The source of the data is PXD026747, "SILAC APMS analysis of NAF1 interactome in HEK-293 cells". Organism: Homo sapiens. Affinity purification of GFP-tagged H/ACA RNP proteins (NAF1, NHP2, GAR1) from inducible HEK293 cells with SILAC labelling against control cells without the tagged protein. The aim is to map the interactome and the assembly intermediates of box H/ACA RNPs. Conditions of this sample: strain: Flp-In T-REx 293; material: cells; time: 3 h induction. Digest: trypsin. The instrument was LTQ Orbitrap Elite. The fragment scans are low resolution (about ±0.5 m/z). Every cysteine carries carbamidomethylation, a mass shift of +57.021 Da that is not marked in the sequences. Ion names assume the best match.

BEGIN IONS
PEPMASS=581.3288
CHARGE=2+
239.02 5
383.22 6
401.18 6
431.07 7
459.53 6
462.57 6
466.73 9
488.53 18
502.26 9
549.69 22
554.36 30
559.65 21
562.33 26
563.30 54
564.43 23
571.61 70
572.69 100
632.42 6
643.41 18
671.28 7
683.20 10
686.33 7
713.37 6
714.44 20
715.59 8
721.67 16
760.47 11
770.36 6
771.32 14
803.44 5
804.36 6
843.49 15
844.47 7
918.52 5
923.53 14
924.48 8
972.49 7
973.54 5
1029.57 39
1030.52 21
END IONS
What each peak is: [(383.22, "y3 +TTR(+6)"), (643.41, "y5 +LF"), (714.44, "y6 +A"), (843.49, "y7 +E"), (972.49, "y8 +E"), (1029.57, "y9 +G"), (632.42, "b6"), (431.07, "b4-NH3"), (502.26, "b5-NH3"), (572.69, "prec-H2O++"), (715.59, "y6 M+1"), (844.47, "y7 M+1"), (973.54, "y8 M+1"), (1030.52, "y9 M+1")]
Best match: K(+4)GEEALFTTR(+6) (almost certain)
Mods: a SILAC label on K1 and a heavy SILAC label on R10 | Monoisotopic mass: 1160.6435 Da | Intensity explained: 39% | Bond coverage: 7 of 9 | Protein match: Translocation protein SEC62 (SEC62, Q99442) | Precursor neutral mass: 1160.643 Da